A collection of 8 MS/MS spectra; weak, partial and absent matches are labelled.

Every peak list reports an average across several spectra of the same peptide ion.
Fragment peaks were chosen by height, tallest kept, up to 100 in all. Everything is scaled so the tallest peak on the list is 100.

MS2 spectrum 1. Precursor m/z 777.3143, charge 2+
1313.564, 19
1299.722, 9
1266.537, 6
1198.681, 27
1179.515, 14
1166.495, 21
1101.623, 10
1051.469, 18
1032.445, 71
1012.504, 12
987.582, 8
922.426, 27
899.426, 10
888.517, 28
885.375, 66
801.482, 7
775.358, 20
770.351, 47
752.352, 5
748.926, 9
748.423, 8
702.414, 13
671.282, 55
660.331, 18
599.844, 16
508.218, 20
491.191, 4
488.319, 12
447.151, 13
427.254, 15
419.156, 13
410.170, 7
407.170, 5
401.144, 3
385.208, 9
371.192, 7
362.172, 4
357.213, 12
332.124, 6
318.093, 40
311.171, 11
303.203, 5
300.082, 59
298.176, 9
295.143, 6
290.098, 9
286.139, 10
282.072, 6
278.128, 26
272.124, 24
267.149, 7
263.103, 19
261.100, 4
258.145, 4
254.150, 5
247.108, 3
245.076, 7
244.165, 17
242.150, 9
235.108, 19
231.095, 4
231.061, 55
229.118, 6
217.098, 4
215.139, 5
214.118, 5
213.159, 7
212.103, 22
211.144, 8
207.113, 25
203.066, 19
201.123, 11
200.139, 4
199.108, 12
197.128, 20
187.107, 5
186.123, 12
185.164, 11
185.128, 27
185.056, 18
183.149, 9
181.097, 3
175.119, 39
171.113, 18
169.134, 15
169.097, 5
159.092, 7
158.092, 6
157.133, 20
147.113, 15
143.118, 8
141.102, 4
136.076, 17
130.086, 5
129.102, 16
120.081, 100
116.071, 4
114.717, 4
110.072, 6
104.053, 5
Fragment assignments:
| m/z | ion |
|---|---|
| 175.119 | y1 |
| 231.061 | b2 |
| 318.093 | b3 |
| 158.092 | y1-NH3 |
| 300.082 | b3-H2O |
| 447.151 | b4-H2O |
| 203.066 | a2 |
| 290.098 | a3 |
| 362.172 | int FDV |
| 410.170 | int FFD |
| 120.081 | F immonium |
| 136.076 | Y immonium |
Rank 1: DN[+0.9840]SFFDVYTEC[+57.0215]R
Estimated confidence: fairly high

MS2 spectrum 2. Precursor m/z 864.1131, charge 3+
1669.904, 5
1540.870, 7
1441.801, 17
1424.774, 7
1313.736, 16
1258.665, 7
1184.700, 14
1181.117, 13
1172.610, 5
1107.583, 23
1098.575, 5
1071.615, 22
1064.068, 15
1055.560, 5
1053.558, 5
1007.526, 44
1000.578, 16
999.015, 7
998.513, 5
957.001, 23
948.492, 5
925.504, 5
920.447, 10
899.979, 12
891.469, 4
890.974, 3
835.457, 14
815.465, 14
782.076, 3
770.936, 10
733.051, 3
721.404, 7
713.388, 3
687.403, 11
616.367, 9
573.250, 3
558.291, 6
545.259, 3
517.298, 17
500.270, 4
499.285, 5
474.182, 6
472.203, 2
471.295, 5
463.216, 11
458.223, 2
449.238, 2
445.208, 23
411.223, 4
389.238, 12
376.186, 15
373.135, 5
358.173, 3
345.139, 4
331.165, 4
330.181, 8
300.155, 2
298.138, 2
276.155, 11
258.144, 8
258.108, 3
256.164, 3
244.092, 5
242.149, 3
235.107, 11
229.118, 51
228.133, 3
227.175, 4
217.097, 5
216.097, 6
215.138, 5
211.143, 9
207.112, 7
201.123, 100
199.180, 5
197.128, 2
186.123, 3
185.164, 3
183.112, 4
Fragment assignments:
| m/z | ion |
|---|---|
| 276.155 | y2 |
| 389.238 | y3 |
| 517.298 | y4 |
| 616.367 | y5 |
| 687.403 | y6 |
| 815.465 | y7 |
| 229.118 | b2 |
| 376.186 | b3 |
| 463.216 | b4 |
| 258.144 | y2-H2O |
| 499.285 | y4-H2O |
| 500.270 | y4-NH3 |
| 1424.774 | y12-H2O |
| 713.388 | y12-NH3²⁺ |
| 891.469 | y15-H2O²⁺ |
| 948.492 | y16-H2O²⁺ |
| 999.015 | y17-H2O²⁺ |
| 1172.610 | y20-H2O²⁺ |
| 358.173 | b3-H2O |
| 445.208 | b4-H2O |
| 558.291 | b5-H2O |
| 201.123 | a2 |
| 197.128 | int LT-H2O |
| 207.112 | int FS-CO |
| 215.138 | int LT |
| 216.097 | int TN |
| 217.097 | int FS-H2O |
| 228.133 | int VQ |
| 235.107 | int FS |
| 242.149 | int QI |
| 244.092 | int NE |
| 258.108 | int QE |
| 345.139 | int TNE |
| 373.135 | int NEE |
| 449.238 | int FSLT |
| 458.223 | int LTNE |
| 472.203 | int NEEV |
| 474.182 | int TNEE |
Rank 1: DIFSLTNEEVQELAK[+58.0055]QAVQIEK
Estimated confidence: fairly high

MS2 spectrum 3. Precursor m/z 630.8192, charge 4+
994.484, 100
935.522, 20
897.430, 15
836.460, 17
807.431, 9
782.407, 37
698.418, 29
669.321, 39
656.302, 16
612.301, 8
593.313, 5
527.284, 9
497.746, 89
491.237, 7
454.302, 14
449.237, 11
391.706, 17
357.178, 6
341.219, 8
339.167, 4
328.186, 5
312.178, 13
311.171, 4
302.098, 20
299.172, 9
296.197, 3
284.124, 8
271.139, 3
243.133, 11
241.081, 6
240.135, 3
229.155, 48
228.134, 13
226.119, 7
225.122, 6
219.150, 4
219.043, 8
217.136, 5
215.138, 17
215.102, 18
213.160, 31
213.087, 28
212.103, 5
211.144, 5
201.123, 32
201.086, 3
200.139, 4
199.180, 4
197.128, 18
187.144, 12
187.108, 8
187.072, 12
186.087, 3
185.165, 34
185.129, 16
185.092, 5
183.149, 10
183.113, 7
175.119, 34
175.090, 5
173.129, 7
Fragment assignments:
| m/z | ion |
|---|---|
| 175.119 | y1 |
| 312.178 | y2 |
| 449.237 | y3 |
| 225.122 | y3²⁺ |
| 612.301 | y4 |
| 669.321 | y5 |
| 782.407 | y6 |
| 391.706 | y6²⁺ |
| 897.430 | y7 |
| 994.484 | y8 |
| 497.746 | y8²⁺ |
| 656.302 | y11²⁺ |
| 213.160 | b2 |
| 454.302 | b4 |
| 185.165 | a2 |
| 185.092 | int PD-CO |
| 187.072 | int GE |
| 187.108 | int VD-CO |
| 197.128 | int VP |
| 213.087 | int PD |
| 215.102 | int VD |
| 215.138 | int EI-CO |
| 219.043 | int DC |
| 243.133 | int EI |
| 302.098 | int DGE |
| 328.186 | int IVD |
| 341.219 | int VLQ |
| 357.178 | int QLD |
Rank 1: IVLQLDGEEIVDCVPDIGYHHR
Estimated confidence: high

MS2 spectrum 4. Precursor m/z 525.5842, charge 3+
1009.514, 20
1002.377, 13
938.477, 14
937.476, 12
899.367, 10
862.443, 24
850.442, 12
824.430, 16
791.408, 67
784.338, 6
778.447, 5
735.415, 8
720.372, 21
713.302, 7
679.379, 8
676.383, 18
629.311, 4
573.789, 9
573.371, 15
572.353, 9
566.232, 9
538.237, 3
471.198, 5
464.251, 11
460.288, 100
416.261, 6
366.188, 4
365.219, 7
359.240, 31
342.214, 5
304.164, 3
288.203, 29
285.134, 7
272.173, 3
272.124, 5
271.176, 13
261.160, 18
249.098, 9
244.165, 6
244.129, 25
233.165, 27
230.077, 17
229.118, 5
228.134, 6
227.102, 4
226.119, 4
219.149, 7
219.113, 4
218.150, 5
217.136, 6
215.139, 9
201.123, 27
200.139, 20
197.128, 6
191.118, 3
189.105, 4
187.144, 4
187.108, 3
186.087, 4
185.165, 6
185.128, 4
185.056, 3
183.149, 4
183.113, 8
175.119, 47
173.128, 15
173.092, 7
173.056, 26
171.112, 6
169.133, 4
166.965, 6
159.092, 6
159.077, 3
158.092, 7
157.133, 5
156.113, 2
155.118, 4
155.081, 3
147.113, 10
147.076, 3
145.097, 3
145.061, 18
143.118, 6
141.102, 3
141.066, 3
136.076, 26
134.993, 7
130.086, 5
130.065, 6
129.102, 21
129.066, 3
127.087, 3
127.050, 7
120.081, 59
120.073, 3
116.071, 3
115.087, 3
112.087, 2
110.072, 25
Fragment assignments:
| m/z | ion |
|---|---|
| 175.119 | y1 |
| 288.203 | y2 |
| 359.240 | y3 |
| 460.288 | y4 |
| 573.371 | y5 |
| 676.383 | y6 |
| 791.408 | y7 |
| 862.443 | y8 |
| 1009.514 | y9 |
| 573.789 | y10²⁺ |
| 173.056 | b2 |
| 230.077 | b3 |
| 566.232 | b6 |
| 713.302 | b7 |
| 784.338 | b8 |
| 899.367 | b9 |
| 1002.377 | b10 |
| 158.092 | y1-NH3 |
| 271.176 | y2-NH3 |
| 342.214 | y3-NH3 |
| 629.311 | y11-NH3²⁺ |
| 145.061 | a2 |
| 538.237 | a6 |
| 129.066 | int GA |
| 145.097 | int TA-CO |
| 155.081 | int TA-H2O |
| 157.133 | int AI-CO |
| 173.092 | int TA |
| 185.128 | int AI |
| 186.087 | int GGA |
| 187.144 | int IT-CO |
| 191.118 | int FA-CO |
| 197.128 | int IT-H2O |
| 215.139 | int IT |
| 219.113 | int FA |
| 285.134 | int HF |
| 471.198 | int HFAD |
| 110.072 | H immonium |
| 112.087 | R-NH3 immonium |
| 120.081 | F immonium |
Rank 1: DGGAQHFADCITAIR
Estimated confidence: high

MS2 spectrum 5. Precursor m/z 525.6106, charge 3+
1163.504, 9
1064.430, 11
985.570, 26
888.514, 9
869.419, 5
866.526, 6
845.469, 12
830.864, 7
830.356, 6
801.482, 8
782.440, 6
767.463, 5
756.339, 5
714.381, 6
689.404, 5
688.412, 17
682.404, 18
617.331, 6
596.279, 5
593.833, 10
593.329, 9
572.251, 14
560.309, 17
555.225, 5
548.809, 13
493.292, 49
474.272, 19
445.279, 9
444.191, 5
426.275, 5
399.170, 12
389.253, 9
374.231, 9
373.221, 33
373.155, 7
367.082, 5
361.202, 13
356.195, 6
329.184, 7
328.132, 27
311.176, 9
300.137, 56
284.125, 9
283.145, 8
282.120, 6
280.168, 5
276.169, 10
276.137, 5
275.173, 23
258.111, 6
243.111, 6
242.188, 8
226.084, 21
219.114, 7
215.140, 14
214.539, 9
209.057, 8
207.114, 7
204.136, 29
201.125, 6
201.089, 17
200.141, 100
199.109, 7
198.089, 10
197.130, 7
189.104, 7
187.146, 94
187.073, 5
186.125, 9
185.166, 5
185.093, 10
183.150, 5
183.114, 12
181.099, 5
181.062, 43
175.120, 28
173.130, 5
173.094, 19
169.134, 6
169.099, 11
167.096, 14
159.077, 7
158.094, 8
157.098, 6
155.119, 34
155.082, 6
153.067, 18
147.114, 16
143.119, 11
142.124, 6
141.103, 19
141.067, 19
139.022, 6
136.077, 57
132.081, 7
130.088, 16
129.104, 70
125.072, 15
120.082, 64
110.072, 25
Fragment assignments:
| m/z | ion |
|---|---|
| 147.114 | y1 |
| 204.136 | y2 |
| 275.173 | y3 |
| 445.279 | y5 |
| 560.309 | y6 |
| 688.412 | y7 |
| 801.482 | y8 |
| 888.514 | y9 |
| 985.570 | y10 |
| 493.292 | y10²⁺ |
| 593.329 | y12²⁺ |
| 243.111 | b2 |
| 129.104 | y1-H2O |
| 130.088 | y1-NH3 |
| 186.125 | y2-H2O |
| 548.809 | y11-H2O²⁺ |
| 226.084 | b2-NH3 |
| 373.155 | b3-NH3 |
| 444.191 | b4-NH3 |
| 572.251 | b5-H2O |
| 756.339 | b7-H2O |
| 869.419 | b8-H2O |
| 158.094 | a1 |
| 276.137 | int GFA |
| 426.275 | int PSLK |
| 120.082 | F immonium |
| 593.833 | y12²⁺ 13C |
| 689.404 | y7 13C |
Rank 1: [+57.0215]-QGFAEPSLKDAVAGK
Estimated confidence: high

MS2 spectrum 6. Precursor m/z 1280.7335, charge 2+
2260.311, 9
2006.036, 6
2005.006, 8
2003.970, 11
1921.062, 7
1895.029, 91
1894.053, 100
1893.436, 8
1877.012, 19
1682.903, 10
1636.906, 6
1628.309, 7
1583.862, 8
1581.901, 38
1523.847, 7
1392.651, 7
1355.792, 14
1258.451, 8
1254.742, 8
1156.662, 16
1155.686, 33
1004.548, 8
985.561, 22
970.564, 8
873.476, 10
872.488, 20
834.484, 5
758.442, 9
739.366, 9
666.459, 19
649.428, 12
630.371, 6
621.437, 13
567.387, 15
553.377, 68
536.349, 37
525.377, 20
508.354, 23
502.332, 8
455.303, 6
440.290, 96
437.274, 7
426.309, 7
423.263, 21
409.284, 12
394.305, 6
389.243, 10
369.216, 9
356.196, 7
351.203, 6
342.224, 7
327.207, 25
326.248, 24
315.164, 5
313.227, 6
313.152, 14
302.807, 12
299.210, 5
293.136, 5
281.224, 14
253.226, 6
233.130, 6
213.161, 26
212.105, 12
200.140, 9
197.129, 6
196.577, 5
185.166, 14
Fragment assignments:
| m/z | ion |
|---|---|
| 389.243 | y3 |
| 502.332 | y4 |
| 630.371 | y5 |
| 758.442 | y6 |
| 872.488 | y7 |
| 985.561 | y8 |
| 1155.686 | y10 |
| 1254.742 | y11 |
| 1355.792 | y12 |
| 1581.901 | y14 |
| 1682.903 | y15 |
| 1895.029 | y17 |
| 1004.548 | y18²⁺ |
| 213.161 | b2 |
| 326.248 | b3 |
| 440.290 | b4 |
| 553.377 | b5 |
| 666.459 | b6 |
| 1877.012 | y17-H2O |
| 423.263 | b4-NH3 |
| 536.349 | b5-NH3 |
| 649.428 | b6-NH3 |
| 185.166 | a2 |
| 525.377 | a5 |
| 356.196 | int INQ |
| 873.476 | y7 13C |
Rank 1: VLINLLPN[+0.9840]TPETVGIINQQLIEK
Estimated confidence: medium
Alternatives: VLINLLPN[+0.9840]TPETVGIINQQLLEK - very low

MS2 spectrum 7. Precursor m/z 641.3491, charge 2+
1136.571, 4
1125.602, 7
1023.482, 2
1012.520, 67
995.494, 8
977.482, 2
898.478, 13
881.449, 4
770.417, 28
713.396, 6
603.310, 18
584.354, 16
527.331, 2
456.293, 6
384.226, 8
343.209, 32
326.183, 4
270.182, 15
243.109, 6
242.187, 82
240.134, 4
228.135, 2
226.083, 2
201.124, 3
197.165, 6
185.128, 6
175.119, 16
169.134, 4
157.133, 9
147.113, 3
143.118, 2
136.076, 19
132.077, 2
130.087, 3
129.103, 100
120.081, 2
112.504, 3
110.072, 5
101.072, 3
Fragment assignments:
| m/z | ion |
|---|---|
| 175.119 | y1 |
| 343.209 | y3 |
| 456.293 | y4 |
| 527.331 | y5 |
| 584.354 | y6 |
| 713.396 | y7 |
| 770.417 | y8 |
| 898.478 | y9 |
| 1012.520 | y10 |
| 1125.602 | y11 |
| 270.182 | b2 |
| 384.226 | b3 |
| 326.183 | y3-NH3 |
| 881.449 | y9-NH3 |
| 995.494 | y10-NH3 |
| 129.103 | a1 |
| 242.187 | a2 |
| 157.133 | int AI-CO |
| 185.128 | int AI |
| 228.135 | int IN |
| 243.109 | int NQ |
| 101.072 | Q immonium |
Rank 1: [+57.0215]-VINQGEGAIPAR
Estimated confidence: high

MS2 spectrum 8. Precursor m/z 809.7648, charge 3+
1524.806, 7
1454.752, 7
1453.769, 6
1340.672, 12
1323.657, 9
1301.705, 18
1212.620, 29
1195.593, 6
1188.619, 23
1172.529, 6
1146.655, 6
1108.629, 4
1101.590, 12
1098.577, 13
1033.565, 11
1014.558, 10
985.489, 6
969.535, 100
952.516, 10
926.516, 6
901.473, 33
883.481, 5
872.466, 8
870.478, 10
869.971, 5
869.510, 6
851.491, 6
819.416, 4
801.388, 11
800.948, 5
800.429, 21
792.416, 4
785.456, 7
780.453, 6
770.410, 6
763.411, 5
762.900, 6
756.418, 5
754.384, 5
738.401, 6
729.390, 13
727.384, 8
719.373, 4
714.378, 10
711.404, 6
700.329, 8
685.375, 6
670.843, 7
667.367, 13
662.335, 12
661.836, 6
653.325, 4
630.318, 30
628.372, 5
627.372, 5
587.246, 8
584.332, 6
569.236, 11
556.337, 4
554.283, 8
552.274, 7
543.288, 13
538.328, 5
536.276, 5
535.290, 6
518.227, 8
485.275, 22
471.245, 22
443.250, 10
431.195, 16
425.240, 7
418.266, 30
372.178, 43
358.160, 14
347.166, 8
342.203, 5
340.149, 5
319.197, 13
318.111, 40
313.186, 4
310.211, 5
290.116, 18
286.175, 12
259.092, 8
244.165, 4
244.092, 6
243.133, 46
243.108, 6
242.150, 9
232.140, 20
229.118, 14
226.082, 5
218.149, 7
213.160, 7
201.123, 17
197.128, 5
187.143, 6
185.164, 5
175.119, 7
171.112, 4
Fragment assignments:
| m/z | ion |
|---|---|
| 218.149 | y2 |
| 319.197 | y3 |
| 418.266 | y4 |
| 243.133 | b2 |
| 372.178 | b3 |
| 471.245 | b4 |
| 584.332 | b5 |
| 685.375 | b6 |
| 201.123 | y2-NH3 |
| 628.372 | y6-NH3 |
| 872.466 | y8-H2O |
| 667.367 | b6-H2O |
| 780.453 | b7-H2O |
| 851.491 | b8-H2O |
| 443.250 | a4 |
| 556.337 | a5 |
| 286.175 | int TLA |
| 313.186 | int ALQ |
| 340.149 | int EEV-H2O |
| 342.203 | int EVL |
| 358.160 | int EEV |
Rank 1: IEEVLTLALQNEPSGM[+57.0215]QVVTAK
Estimated confidence: fairly high

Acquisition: This one is from Escherichia coli. The peptide ions were fragmented by HCD.